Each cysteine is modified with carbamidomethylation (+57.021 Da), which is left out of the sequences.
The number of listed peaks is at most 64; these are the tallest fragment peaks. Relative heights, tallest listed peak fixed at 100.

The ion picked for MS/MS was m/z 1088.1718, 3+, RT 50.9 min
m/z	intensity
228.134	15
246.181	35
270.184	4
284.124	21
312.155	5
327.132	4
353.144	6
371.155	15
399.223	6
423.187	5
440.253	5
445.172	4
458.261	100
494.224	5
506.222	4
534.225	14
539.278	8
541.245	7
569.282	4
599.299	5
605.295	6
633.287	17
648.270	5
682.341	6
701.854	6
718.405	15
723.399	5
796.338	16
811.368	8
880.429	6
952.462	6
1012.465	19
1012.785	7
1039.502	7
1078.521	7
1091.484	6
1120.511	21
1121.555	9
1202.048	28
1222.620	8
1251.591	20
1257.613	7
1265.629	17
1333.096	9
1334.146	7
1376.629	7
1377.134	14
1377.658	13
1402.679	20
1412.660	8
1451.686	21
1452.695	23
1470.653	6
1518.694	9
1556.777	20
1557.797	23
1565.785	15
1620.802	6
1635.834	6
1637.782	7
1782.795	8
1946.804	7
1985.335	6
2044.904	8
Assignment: LNPDASYVYYCANETVHGVEFDFIPDVK (very likely)
Calculated mass: 3261.4965 Da; Backbone bonds with an ion: 11 of 27; Protein match: Phosphoserine aminotransferase (PSAT1, Q9Y617); Position in protein: 142-169; Protein's organism: Homo sapiens; Precursor neutral mass: 3261.494 Da; Residues whose order the peaks leave open: L1-N2, P3-A5, Y10-V16, G18-D22, F23-I24, P25-D26, V27-K28
Marked peaks: b2 228.134, y2 246.181, int. PDA 284.124, int. PDV 312.155, int. YY 327.132, int. PDAS 371.155, b4-17 423.187, y4-18 440.253, y4 458.261, b5-17 494.224, int. PDASYV 633.287, y12^2+ 701.854, y6 718.405, y26^3+ 1012.465, y19^2+ 1120.511, y20^2+ 1202.048, y21^2+ 1251.591, y11 1265.629, y22^2+ 1333.096, y23^2+ 1376.629, y23^2+ M+1 1377.134, y12 1402.679

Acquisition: The sample derives from Homo sapiens. Sample details: run type: fraction series; strain: Hep3B; material: cells; health: hepatocellular carcinoma; method: Q Exactive, data-dependent LC-MS/MS; fraction: fraction 9. The experiment used HCD for fragmentation.